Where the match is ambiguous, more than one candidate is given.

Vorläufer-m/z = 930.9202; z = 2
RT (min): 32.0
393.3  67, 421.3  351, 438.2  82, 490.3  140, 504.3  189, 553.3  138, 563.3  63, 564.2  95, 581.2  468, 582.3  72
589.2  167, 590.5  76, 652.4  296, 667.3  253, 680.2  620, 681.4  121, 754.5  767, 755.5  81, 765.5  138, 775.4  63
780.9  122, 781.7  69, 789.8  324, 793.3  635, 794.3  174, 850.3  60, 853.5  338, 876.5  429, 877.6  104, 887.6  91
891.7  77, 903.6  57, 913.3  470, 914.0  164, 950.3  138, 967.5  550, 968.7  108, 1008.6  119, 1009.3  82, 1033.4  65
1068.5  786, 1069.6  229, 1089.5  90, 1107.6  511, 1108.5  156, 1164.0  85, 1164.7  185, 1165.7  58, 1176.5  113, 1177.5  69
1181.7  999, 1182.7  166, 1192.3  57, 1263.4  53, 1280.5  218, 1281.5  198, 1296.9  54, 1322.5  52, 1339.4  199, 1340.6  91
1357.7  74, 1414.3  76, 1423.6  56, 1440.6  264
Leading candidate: (-17.03)-QGDHC(+57.02)VLTNVSYGGTNR (prob. 99%)
Monoisotopic mass: 1859.8221 Da
Mass error: +2.0 ppm
Intensity explained: 73%
Backbone bonds with an ion: 10 of 16
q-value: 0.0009
Measured neutral mass: 1859.826 Da
Ions assigned: 421.3 = b4; 504.3 = y5; 553.3 = a5; 563.3 = b5-H2O; 564.2 = b5-NH3; 581.2 = b5; 582.3 = b5 M+1; 652.4 = a6; 667.3 = y6; 680.2 = b6; 681.4 = b6 M+1; 754.5 = y7; 755.5 = y7 M+1; 775.4 = b7-H2O; 789.8 = y14++; 793.3 = b7; 794.3 = b7 M+1; 853.5 = y8; 876.5 = b8-H2O; 877.6 = b8-H2O M+1; 967.5 = y9; 968.7 = y9 M+1; 1068.5 = y10; 1069.6 = y10 M+1; 1089.5 = b10-H2O; 1107.6 = b10; 1108.5 = b10 M+1; 1176.5 = b11-H2O; 1181.7 = y11; 1182.7 = y11 M+1; 1357.7 = b12; 1423.6 = y13-NH3; 1440.6 = y13

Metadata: Cells harvested by centrifugation; 100 µg total protein digested per sample; peptides separated into eight fractions, each analysed by LC-MS/MS on LTQ Orbitrap Elite. Sample conditions: organism: Thraustochytrium sp; strain: ATCC 26185; material: cells; treatment: NaCl 0 g/L. Digestion of the proteins employed trypsin. The fragments were produced by CID. Fragment m/z values are accurate only to about 0.5.